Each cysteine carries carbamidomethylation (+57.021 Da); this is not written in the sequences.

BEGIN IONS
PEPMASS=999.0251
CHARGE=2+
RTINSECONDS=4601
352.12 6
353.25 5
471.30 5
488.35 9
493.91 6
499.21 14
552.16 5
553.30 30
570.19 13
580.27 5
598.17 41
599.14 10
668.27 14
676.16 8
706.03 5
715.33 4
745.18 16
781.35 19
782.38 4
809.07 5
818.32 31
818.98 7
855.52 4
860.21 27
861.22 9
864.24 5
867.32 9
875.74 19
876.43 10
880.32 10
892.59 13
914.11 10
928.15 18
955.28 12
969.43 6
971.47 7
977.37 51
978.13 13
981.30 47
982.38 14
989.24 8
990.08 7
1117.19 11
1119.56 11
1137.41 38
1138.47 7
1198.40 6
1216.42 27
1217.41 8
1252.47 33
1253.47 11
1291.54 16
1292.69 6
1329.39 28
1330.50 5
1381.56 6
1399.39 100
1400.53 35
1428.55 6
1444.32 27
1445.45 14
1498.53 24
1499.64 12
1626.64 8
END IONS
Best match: FVDHVFDEQVIDSLTVK[+6.0201]
Estimated confidence: 99%
Chemical formula: C85[13C]6H139N21O29
Theoretical neutral mass: 1996.0249 Da
Precursor error: +5.4 ppm
Share of listed intensity explained: 68%
Cleavages seen: 11 of 16
From protein: Dolichyl-diphosphooligosaccharide--protein glycosyltransferase subunit 1 (Rpn1, Q91YQ5)
Position in protein: 356-372
Taxon: Mus musculus
What each peak is: 1399.39 [y12], 598.17 [b5], 1137.41 [y10], 1400.53 [y12 iso1], 1252.47 [y11], 818.32 [y14^2], 553.30 [y5], 1329.39 [b11], 860.21 [b7], 1444.32 [b12], 1216.42 [b10], 1498.53 [y13], 781.35 [y7], 875.74 [y15^2], 745.18 [b6], 668.27 [y6], 1445.45 [b12 iso1], 499.21 [b4], 570.19 [a5], 1499.64 [y13 iso1], 1117.19 [b9], 1119.56 [y10-H2O], 1253.47 [y11 iso1], 599.14 [b5 iso1], 880.32 [y8], 861.22 [b7 iso1], 989.24 [b8], 1626.64 [b14-H2O], 1217.41 [b10 iso1], 1138.47 [y10 iso1], 1198.40 [b10-H2O], 1381.56 [y12-H2O], 580.27 [b5-H2O], 1330.50 [b11 iso1], 782.38 [y7 iso1]

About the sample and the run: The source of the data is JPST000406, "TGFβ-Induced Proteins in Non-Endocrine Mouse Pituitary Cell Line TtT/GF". Material from Mus musculus was analysed. Sample conditions: strain: TtT/GF; material: cultured cells; silac mix: vehicle (light) and SB431542 TGFβ receptor I inhibitor (heavy); fraction: fraction 2. Cleavage enzyme: trypsin. The instrument used was LTQ Orbitrap. MS2 resolution: low (0.5 m/z tolerance).